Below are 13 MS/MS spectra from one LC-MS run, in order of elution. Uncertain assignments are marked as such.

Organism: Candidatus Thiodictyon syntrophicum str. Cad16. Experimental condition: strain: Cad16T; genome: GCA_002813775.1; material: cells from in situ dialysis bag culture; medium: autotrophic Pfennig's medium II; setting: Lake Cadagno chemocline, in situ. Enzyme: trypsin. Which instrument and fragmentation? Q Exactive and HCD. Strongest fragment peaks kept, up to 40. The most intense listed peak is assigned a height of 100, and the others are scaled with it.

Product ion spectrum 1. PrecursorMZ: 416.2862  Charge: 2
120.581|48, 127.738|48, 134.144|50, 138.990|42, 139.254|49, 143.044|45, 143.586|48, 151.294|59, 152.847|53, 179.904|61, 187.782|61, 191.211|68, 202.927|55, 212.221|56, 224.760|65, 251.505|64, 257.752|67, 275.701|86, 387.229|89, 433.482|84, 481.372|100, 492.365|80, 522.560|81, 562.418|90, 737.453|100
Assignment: not identified

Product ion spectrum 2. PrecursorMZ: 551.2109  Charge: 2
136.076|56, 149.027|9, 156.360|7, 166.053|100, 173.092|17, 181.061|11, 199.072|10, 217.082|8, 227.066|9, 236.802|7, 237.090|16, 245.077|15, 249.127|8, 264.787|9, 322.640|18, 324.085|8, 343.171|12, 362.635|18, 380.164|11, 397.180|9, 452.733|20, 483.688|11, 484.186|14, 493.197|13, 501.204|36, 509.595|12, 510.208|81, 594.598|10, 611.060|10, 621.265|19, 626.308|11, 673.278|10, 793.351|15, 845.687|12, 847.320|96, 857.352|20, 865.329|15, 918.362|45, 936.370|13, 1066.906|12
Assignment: EDYDRADAM[Oxidation]
Confidence in the match: 0.55
Peak assignments:
136.076|56 (immonium Y), 149.027|9 (unassigned), 156.360|7 (unassigned), 166.053|100 (y1), 173.092|17 (y2-CH4SO), 181.061|11 (unassigned), 199.072|10 (unassigned), 217.082|8 (a2), 227.066|9 (b2-H2O), 236.802|7 (unassigned), 237.090|16 (y2), 245.077|15 (b2), 249.127|8 (unassigned), 264.787|9 (unassigned), 322.640|18 (unassigned), 324.085|8 (unassigned), 343.171|12 (internal DRA), 362.635|18 (unassigned), 380.164|11 (unassigned), 397.180|9 (unassigned), 452.733|20 (unassigned), 483.688|11 (unassigned), 484.186|14 (unassigned), 493.197|13 (unassigned), 501.204|36 (unassigned), 509.595|12 (unassigned), 510.208|81 (unassigned), 594.598|10 (unassigned), 611.060|10 (unassigned), 621.265|19 (unassigned), 626.308|11 (unassigned), 673.278|10 (unassigned), 793.351|15 (y7-CH4SO), 845.687|12 (unassigned), 847.320|96 (b7-H2O), 857.352|20 (y7), 865.329|15 (b7), 918.362|45 (b8-H2O), 936.370|13 (b8), 1066.906|12 (unassigned)

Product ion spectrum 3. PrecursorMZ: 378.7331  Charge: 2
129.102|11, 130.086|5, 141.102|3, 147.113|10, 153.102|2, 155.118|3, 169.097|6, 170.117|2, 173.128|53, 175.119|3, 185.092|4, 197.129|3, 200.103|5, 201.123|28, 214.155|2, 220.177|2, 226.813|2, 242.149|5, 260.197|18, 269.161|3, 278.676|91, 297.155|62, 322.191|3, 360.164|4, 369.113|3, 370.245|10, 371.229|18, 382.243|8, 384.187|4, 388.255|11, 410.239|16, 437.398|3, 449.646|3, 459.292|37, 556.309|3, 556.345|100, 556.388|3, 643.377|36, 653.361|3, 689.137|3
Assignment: ISPAQLK
Confidence in the match: 0.98
Matched intensity: 91%
Peak assignments:
129.102|11 (y1-H2O), 130.086|5 (y1-NH3), 141.102|3 (internal PA-CO), 147.113|10 (y1), 153.102|2 (unassigned), 155.118|3 (unassigned), 169.097|6 (internal PA), 170.117|2 (unassigned), 173.128|53 (a2), 175.119|3 (unassigned), 185.092|4 (internal SP), 197.129|3 (unassigned), 200.103|5 (internal AQ), 201.123|28 (b2), 214.155|2 (internal QL-CO), 220.177|2 (unassigned), 226.813|2 (unassigned), 242.149|5 (internal QL), 260.197|18 (y2), 269.161|3 (unassigned), 278.676|91 (y5++), 297.155|62 (internal PAQ), 322.191|3 (y6++), 360.164|4 (unassigned), 369.113|3 (unassigned), 370.245|10 (y3-H2O), 371.229|18 (y3-NH3), 382.243|8 (unassigned), 384.187|4 (internal SPAQ), 388.255|11 (y3), 410.239|16 (internal PAQL), 437.398|3 (unassigned), 449.646|3 (unassigned), 459.292|37 (y4), 556.309|3 (unassigned), 556.345|100 (y5), 556.388|3 (unassigned), 643.377|36 (y6), 653.361|3 (unassigned), 689.137|3 (unassigned)

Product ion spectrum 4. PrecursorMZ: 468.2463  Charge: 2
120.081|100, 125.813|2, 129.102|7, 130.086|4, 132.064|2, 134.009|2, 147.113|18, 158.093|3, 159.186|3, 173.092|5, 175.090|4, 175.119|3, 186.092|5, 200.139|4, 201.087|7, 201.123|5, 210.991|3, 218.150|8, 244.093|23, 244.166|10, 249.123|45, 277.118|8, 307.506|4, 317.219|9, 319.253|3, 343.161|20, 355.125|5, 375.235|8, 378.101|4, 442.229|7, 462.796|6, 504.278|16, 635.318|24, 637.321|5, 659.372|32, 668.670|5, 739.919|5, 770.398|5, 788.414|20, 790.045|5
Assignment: FEDQVVAK
Confidence in the match: 0.90
Matched intensity: 70%
Peak assignments:
120.081|100 (immonium F), 125.813|2 (unassigned), 129.102|7 (y1-H2O), 130.086|4 (y1-NH3), 132.064|2 (unassigned), 134.009|2 (unassigned), 147.113|18 (y1), 158.093|3 (unassigned), 159.186|3 (unassigned), 173.092|5 (unassigned), 175.090|4 (unassigned), 175.119|3 (unassigned), 186.092|5 (unassigned), 200.139|4 (y2-H2O), 201.087|7 (unassigned), 201.123|5 (y2-NH3), 210.991|3 (unassigned), 218.150|8 (y2), 244.093|23 (internal DQ), 244.166|10 (unassigned), 249.123|45 (a2), 277.118|8 (b2), 307.506|4 (unassigned), 317.219|9 (y3), 319.253|3 (unassigned), 343.161|20 (internal DQV), 355.125|5 (unassigned), 375.235|8 (unassigned), 378.101|4 (unassigned), 442.229|7 (internal DQVV), 462.796|6 (unassigned), 504.278|16 (unassigned), 635.318|24 (unassigned), 637.321|5 (unassigned), 659.372|32 (y6), 668.670|5 (unassigned), 739.919|5 (unassigned), 770.398|5 (y7-H2O), 788.414|20 (y7), 790.045|5 (unassigned)

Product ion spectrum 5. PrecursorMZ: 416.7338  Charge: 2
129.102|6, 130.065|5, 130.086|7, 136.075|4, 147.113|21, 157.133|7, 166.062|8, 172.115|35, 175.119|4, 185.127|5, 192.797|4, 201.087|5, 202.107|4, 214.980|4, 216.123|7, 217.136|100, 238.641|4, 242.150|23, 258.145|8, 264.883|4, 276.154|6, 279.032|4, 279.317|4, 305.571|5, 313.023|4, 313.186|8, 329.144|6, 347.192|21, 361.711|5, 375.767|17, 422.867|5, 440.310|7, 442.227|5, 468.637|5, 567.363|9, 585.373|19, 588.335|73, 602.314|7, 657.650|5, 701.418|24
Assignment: MLGAIAEK
Confidence in the match: 0.90
Matched intensity: 62%
Peak assignments:
129.102|6 (y1-H2O), 130.065|5 (unassigned), 130.086|7 (y1-NH3), 136.075|4 (unassigned), 147.113|21 (y1), 157.133|7 (internal AI-CO), 166.062|8 (unassigned), 172.115|35 (unassigned), 175.119|4 (unassigned), 185.127|5 (internal AI), 192.797|4 (unassigned), 201.087|5 (internal AE), 202.107|4 (unassigned), 214.980|4 (unassigned), 216.123|7 (unassigned), 217.136|100 (a2), 238.641|4 (unassigned), 242.150|23 (internal LGA), 258.145|8 (y2-H2O), 264.883|4 (unassigned), 276.154|6 (y2), 279.032|4 (unassigned), 279.317|4 (unassigned), 305.571|5 (unassigned), 313.023|4 (unassigned), 313.186|8 (internal GAIA), 329.144|6 (unassigned), 347.192|21 (y3), 361.711|5 (unassigned), 375.767|17 (unassigned), 422.867|5 (unassigned), 440.310|7 (unassigned), 442.227|5 (unassigned), 468.637|5 (unassigned), 567.363|9 (unassigned), 585.373|19 (unassigned), 588.335|73 (y6), 602.314|7 (unassigned), 657.650|5 (unassigned), 701.418|24 (y7)

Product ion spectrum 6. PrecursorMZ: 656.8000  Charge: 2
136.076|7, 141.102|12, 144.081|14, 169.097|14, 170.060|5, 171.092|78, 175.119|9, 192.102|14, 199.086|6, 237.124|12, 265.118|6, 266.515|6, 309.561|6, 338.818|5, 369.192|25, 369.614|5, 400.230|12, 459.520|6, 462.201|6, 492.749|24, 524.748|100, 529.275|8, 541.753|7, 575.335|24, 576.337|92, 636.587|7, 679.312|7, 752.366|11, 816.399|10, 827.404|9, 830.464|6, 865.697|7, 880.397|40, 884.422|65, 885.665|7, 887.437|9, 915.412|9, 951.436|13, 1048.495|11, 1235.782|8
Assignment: YTPAGFM[Oxidation]EPQR
Confidence in the match: 0.80
Peak assignments:
136.076|7 (immonium Y), 141.102|12 (unassigned), 144.081|14 (unassigned), 169.097|14 (unassigned), 170.060|5 (unassigned), 171.092|78 (unassigned), 175.119|9 (y1), 192.102|14 (unassigned), 199.086|6 (unassigned), 237.124|12 (a2), 265.118|6 (b2), 266.515|6 (unassigned), 309.561|6 (unassigned), 338.818|5 (unassigned), 369.192|25 (unassigned), 369.614|5 (unassigned), 400.230|12 (y3), 459.520|6 (unassigned), 462.201|6 (unassigned), 492.749|24 (y9-CH4SO++), 524.748|100 (y9++), 529.275|8 (y4), 541.753|7 (unassigned), 575.335|24 (unassigned), 576.337|92 (unassigned), 636.587|7 (unassigned), 679.312|7 (unassigned), 752.366|11 (unassigned), 816.399|10 (y7-CH4SO), 827.404|9 (unassigned), 830.464|6 (unassigned), 865.697|7 (unassigned), 880.397|40 (y7), 884.422|65 (unassigned), 885.665|7 (unassigned), 887.437|9 (y8-CH4SO), 915.412|9 (unassigned), 951.436|13 (y8), 1048.495|11 (y9), 1235.782|8 (unassigned)

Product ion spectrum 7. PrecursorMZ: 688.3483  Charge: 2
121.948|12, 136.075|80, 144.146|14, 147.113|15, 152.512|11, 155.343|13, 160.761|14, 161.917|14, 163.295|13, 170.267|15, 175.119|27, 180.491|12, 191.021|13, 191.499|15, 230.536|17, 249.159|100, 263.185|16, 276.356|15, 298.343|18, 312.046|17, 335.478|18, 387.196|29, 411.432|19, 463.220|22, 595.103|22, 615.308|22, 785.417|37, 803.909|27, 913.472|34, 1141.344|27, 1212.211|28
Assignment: IYADQGLEVPDR
Confidence in the match: 0.80
Peak assignments:
121.948|12 (unassigned), 136.075|80 (immonium Y), 144.146|14 (unassigned), 147.113|15 (unassigned), 152.512|11 (unassigned), 155.343|13 (unassigned), 160.761|14 (unassigned), 161.917|14 (unassigned), 163.295|13 (unassigned), 170.267|15 (unassigned), 175.119|27 (y1), 180.491|12 (unassigned), 191.021|13 (unassigned), 191.499|15 (unassigned), 230.536|17 (unassigned), 249.159|100 (a2), 263.185|16 (unassigned), 276.356|15 (unassigned), 298.343|18 (unassigned), 312.046|17 (unassigned), 335.478|18 (unassigned), 387.196|29 (y3), 411.432|19 (unassigned), 463.220|22 (b4), 595.103|22 (unassigned), 615.308|22 (y5), 785.417|37 (y7), 803.909|27 (unassigned), 913.472|34 (y8), 1141.344|27 (unassigned), 1212.211|28 (unassigned)

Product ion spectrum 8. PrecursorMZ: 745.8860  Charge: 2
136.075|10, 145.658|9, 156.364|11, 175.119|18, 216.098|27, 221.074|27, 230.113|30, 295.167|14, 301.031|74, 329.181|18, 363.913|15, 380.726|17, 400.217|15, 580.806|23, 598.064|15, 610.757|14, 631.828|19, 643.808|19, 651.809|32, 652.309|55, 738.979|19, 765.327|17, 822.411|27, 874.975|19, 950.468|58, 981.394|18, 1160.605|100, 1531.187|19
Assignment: TQTPLGAGYALENR
Confidence in the match: 0.85
Matched intensity: 36%
Peak assignments:
136.075|10 (immonium Y), 145.658|9 (unassigned), 156.364|11 (unassigned), 175.119|18 (y1), 216.098|27 (unassigned), 221.074|27 (unassigned), 230.113|30 (b2), 295.167|14 (unassigned), 301.031|74 (unassigned), 329.181|18 (unassigned), 363.913|15 (unassigned), 380.726|17 (unassigned), 400.217|15 (unassigned), 580.806|23 (y11++), 598.064|15 (unassigned), 610.757|14 (unassigned), 631.828|19 (unassigned), 643.808|19 (unassigned), 651.809|32 (unassigned), 652.309|55 (unassigned), 738.979|19 (unassigned), 765.327|17 (unassigned), 822.411|27 (y7), 874.975|19 (unassigned), 950.468|58 (y9), 981.394|18 (unassigned), 1160.605|100 (y11), 1531.187|19 (unassigned)

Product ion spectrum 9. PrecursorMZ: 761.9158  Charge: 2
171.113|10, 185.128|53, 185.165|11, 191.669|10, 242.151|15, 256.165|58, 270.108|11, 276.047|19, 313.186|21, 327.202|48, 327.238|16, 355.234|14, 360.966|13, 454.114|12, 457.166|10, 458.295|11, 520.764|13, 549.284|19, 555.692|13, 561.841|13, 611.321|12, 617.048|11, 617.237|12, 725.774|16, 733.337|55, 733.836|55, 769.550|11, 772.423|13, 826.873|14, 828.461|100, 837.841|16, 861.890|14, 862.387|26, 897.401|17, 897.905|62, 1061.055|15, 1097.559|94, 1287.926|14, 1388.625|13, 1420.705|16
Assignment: LAAVAPGDPTVDQLR
Confidence in the match: 0.80
Peak assignments:
171.113|10 (unassigned), 185.128|53 (b2), 185.165|11 (unassigned), 191.669|10 (unassigned), 242.151|15 (internal AAV), 256.165|58 (b3), 270.108|11 (internal PGD), 276.047|19 (unassigned), 313.186|21 (internal AAVA), 327.202|48 (unassigned), 327.238|16 (a4), 355.234|14 (b4), 360.966|13 (unassigned), 454.114|12 (unassigned), 457.166|10 (unassigned), 458.295|11 (unassigned), 520.764|13 (unassigned), 549.284|19 (y10++), 555.692|13 (unassigned), 561.841|13 (unassigned), 611.321|12 (unassigned), 617.048|11 (unassigned), 617.237|12 (unassigned), 725.774|16 (unassigned), 733.337|55 (unassigned), 733.836|55 (unassigned), 769.550|11 (unassigned), 772.423|13 (unassigned), 826.873|14 (unassigned), 828.461|100 (y7), 837.841|16 (unassigned), 861.890|14 (unassigned), 862.387|26 (unassigned), 897.401|17 (unassigned), 897.905|62 (unassigned), 1061.055|15 (unassigned), 1097.559|94 (y10), 1287.926|14 (unassigned), 1388.625|13 (unassigned), 1420.705|16 (unassigned)

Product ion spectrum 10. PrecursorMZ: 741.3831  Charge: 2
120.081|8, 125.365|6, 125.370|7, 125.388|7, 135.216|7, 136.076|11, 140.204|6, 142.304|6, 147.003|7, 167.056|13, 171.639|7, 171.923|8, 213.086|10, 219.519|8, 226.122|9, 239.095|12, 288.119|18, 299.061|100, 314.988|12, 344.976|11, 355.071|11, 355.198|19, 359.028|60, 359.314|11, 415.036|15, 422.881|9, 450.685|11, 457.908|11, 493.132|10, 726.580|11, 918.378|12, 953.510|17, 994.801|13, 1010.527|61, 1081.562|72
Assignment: ETGIAGYTLISNSR
Confidence in the match: 0.90
Matched intensity: 31%
Peak assignments:
120.081|8 (unassigned), 125.365|6 (unassigned), 125.370|7 (unassigned), 125.388|7 (unassigned), 135.216|7 (unassigned), 136.076|11 (immonium Y), 140.204|6 (unassigned), 142.304|6 (unassigned), 147.003|7 (unassigned), 167.056|13 (unassigned), 171.639|7 (unassigned), 171.923|8 (unassigned), 213.086|10 (b2-H2O), 219.519|8 (unassigned), 226.122|9 (unassigned), 239.095|12 (unassigned), 288.119|18 (b3), 299.061|100 (unassigned), 314.988|12 (unassigned), 344.976|11 (unassigned), 355.071|11 (unassigned), 355.198|19 (unassigned), 359.028|60 (unassigned), 359.314|11 (unassigned), 415.036|15 (unassigned), 422.881|9 (unassigned), 450.685|11 (unassigned), 457.908|11 (unassigned), 493.132|10 (unassigned), 726.580|11 (unassigned), 918.378|12 (unassigned), 953.510|17 (y8), 994.801|13 (unassigned), 1010.527|61 (y9), 1081.562|72 (y10)

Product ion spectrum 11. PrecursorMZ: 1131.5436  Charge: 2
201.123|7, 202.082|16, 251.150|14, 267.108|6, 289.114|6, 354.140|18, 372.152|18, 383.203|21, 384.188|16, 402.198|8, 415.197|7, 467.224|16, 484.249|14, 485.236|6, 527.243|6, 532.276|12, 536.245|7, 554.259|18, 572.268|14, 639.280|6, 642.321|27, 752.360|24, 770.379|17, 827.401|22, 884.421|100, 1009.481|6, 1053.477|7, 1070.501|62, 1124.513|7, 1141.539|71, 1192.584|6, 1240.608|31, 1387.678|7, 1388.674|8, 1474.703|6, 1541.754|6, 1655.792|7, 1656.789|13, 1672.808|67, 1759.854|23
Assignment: no reliable match

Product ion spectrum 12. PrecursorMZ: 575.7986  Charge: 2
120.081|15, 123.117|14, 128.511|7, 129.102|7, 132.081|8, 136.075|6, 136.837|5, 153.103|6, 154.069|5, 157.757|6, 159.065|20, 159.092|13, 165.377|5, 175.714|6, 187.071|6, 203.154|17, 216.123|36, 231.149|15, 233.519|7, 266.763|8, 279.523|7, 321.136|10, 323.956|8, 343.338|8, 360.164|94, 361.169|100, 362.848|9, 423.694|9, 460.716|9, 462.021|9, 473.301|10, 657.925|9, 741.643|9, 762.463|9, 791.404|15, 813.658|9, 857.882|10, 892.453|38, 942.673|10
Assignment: unknown

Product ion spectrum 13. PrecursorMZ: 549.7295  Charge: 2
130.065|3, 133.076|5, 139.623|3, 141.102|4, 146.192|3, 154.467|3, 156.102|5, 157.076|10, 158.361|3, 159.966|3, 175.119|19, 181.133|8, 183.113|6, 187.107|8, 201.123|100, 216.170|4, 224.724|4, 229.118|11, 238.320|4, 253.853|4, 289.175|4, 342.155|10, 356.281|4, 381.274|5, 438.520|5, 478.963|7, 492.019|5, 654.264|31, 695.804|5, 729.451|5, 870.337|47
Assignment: unknown